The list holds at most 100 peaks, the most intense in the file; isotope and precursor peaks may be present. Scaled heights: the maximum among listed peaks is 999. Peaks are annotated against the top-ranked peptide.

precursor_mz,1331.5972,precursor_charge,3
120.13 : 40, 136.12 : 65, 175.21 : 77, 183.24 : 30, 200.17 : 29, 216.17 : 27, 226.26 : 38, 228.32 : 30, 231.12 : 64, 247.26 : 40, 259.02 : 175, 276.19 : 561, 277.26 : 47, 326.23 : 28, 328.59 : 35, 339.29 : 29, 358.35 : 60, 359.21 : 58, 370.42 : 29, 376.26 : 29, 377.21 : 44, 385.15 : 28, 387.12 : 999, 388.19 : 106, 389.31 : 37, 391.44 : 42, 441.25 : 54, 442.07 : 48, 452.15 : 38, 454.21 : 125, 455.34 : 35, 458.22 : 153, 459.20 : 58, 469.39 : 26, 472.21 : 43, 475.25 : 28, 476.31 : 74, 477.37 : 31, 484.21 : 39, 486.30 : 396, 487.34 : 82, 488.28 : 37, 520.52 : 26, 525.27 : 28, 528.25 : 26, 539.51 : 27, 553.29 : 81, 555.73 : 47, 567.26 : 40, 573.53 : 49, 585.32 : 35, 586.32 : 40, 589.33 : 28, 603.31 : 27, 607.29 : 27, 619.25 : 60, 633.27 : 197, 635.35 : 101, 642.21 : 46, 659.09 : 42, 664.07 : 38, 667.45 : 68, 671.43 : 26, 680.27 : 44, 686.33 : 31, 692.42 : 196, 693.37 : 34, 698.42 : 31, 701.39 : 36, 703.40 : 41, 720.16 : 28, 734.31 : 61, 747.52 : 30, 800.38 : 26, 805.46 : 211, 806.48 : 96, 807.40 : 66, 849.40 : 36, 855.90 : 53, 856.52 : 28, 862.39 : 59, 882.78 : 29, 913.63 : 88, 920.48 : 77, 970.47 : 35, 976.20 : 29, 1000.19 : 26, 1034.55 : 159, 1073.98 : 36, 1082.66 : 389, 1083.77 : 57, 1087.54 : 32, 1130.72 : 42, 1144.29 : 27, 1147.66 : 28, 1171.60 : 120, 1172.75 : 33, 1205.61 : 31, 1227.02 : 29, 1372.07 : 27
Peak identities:
175.21,y1 +R
276.19,y2 +T
635.35,y5 +PFD
692.42,y6 +G
805.46,y7 +L
920.48,y8 +D
1034.55,y9 +N
1171.60,y10 +H
913.63,y15++
1082.66,y18++ +PQL
259.02,b2 +(-17.03)-QF
387.12,b3 +Q
486.30,b4 +V
633.27,b5 +F
747.52,b6 +N
862.39,b7 +D
1205.61,b10 +QNT
231.12,a2
458.22,a4
120.13,F immonium
136.12,Y immonium
388.19,b3 iso1
487.34,b4 iso1
693.37,y6 iso1
806.48,y7 iso1
1172.75,y10 iso1
Best hit: (-17.03)-QFQVFNDQNTSSYSAEPQLDVNYYHNDLGPFDTR
Confidence in the match: almost certain, 99%
Modifications: cyclisation to pyroglutamate on the N-terminus | Elemental formula: C177H246N46O61 | Monoisotopic mass: 3991.7562 Da | Explained intensity: 61% | Bonds covered: 17 of 33 | Precursor neutral mass: 3991.770 Da | Order taken from the database: Q1-F2, Q8-T10, S11-E16, P17-L19, D20-Y24, P30-D32

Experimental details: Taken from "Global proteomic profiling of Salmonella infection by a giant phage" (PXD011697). Biological source: Salmonella phage SPN3US. Recorded for this sample: material: cells; medium: M9CA medium with glucose. The proteins had been digested by trypsin. The instrument was Orbitrap Fusion Lumos. Fragment m/z values are accurate only to about 0.5.